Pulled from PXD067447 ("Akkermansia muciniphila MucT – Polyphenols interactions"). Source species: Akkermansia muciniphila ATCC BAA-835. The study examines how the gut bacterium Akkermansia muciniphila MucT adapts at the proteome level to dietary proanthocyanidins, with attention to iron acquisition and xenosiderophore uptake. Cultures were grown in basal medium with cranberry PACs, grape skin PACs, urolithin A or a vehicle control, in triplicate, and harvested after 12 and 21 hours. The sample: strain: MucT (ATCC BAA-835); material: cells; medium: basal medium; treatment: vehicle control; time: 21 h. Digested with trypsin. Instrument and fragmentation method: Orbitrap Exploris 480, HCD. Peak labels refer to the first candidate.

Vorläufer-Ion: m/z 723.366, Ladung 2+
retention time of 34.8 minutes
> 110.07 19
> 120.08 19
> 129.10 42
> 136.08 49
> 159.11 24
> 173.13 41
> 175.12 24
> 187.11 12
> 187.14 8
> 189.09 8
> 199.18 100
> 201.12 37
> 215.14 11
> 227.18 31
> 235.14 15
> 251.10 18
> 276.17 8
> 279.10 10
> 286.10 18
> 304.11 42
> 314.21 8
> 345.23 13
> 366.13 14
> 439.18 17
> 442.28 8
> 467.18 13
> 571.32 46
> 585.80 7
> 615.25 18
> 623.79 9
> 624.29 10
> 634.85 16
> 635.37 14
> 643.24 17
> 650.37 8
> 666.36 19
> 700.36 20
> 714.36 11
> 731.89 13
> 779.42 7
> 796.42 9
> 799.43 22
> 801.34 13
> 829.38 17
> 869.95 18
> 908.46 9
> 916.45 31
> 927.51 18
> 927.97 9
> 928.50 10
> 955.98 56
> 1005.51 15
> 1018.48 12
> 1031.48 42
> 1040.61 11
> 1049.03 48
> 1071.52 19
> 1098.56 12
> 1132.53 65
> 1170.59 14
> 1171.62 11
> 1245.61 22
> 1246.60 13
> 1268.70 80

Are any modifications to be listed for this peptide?
No modifications to list.

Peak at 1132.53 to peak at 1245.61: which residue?
Peak-to-peak difference 113.08; matches leucine or isoleucine (L/I), residue mass 113.08.

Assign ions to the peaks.
y(9) = 1132.53, immonium Y = 136.08, y(8) = 1031.48, internal-TDS = 304.11, a(2) = 173.13, b(2) = 201.12, y(7) = 916.45, y(1) = 175.12, y(10) = 1245.61, y(5) = 666.36, internal-TDS-H2O = 286.10, internal-DSY = 366.13, internal-TDSY = 467.18, prec-H2O 2+ = 714.36, b(3) = 314.21

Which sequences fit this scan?
SLLTDSYSQYLR
Estimated confidence: 0.99
Probable co-eluting peptide: LITSDYVSVGDFEGHPMLKVEPEGLR [z=4] - b(2) = 227.18, y(3) = 345.23, y(5) = 571.32, y(6) = 700.36, y(7) = 799.43, y(9) = 1040.61, y(11) = 1268.70